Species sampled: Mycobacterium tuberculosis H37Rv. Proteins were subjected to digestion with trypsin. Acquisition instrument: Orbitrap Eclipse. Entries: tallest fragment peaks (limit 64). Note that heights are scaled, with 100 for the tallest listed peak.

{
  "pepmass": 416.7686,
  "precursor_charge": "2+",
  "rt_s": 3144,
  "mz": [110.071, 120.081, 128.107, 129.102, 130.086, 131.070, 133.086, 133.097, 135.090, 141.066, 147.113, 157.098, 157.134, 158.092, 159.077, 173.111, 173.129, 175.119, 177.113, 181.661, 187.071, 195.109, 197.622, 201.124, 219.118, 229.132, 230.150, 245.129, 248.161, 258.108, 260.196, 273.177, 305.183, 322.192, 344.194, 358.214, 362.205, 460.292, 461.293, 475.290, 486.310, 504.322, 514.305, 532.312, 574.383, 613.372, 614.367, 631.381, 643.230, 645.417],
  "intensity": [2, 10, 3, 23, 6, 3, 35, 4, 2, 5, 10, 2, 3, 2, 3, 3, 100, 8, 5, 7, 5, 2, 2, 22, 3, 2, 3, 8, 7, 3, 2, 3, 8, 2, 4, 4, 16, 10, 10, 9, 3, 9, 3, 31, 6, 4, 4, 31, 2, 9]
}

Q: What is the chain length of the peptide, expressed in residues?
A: The peptide has 7 residues.

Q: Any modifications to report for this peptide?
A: Modifications to report: none.

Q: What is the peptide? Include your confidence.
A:
  SLKPFIK - probable

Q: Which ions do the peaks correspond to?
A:
* 120.081 = Imm-F
* 129.102 = y1-H2O+
* 130.086 = y1-NH3+
* 147.113 = y1+
* 173.129 = a2+
* 201.124 = b2+
* 260.196 = y2+
* 358.214 = int(PFI)
* 486.310 = y4-H2O+
* 504.322 = y4+
Likely interfering peptide: SLVGLGGTK, charge 2, m/z 416.25; its peaks: y2+ 248.161, y3+ 305.183, y4+ 362.205, y5+ 475.290, y6+ 532.312, y7+ 631.381